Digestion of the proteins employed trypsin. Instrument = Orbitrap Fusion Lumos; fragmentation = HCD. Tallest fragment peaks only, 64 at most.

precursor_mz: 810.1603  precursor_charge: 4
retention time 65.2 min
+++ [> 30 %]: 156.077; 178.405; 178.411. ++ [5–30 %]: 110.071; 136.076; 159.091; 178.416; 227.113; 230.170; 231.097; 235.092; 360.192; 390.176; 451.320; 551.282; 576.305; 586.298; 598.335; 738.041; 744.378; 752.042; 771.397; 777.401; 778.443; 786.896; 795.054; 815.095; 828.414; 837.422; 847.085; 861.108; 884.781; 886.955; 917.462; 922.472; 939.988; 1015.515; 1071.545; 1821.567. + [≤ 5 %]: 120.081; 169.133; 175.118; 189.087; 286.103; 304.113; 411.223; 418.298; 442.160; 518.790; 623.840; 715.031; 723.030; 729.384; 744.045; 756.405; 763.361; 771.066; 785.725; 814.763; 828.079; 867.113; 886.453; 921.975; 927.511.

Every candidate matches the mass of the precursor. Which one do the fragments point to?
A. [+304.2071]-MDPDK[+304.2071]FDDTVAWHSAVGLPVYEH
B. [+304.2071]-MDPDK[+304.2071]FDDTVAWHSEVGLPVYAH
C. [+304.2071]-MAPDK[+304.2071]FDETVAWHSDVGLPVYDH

B, peptide [+304.2071]-MDPDK[+304.2071]FDDTVAWHSEVGLPVYAH. The counts of b and y ions that match are 13 for A, 21 for B and 1 for C.

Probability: 99%
Fragment assignments: 156.08 -> y1 | 227.11 -> y2 | 390.18 -> y3 | 586.30 -> y5 | 756.41 -> y7 | 1071.55 -> y10 | 551.28 -> b2 | 763.36 -> b4 | 598.34 -> b5^2 | 729.38 -> b7^2 | 786.90 -> b8^2 | 837.42 -> b9^2 | 886.96 -> b10^2 | 922.47 -> b11^2 | 1015.52 -> b12^2 | 723.03 -> b13^3 | 752.04 -> b14^3 | 795.05 -> b15^3 | 828.08 -> b16^3 | 847.09 -> b17^3 | 884.78 -> b18^3 | 828.41 -> b9-18^2 | 360.19 -> internal-PVY | 110.07 -> imm. H | 120.08 -> imm. F | 136.08 -> imm. Y | 159.09 -> imm. W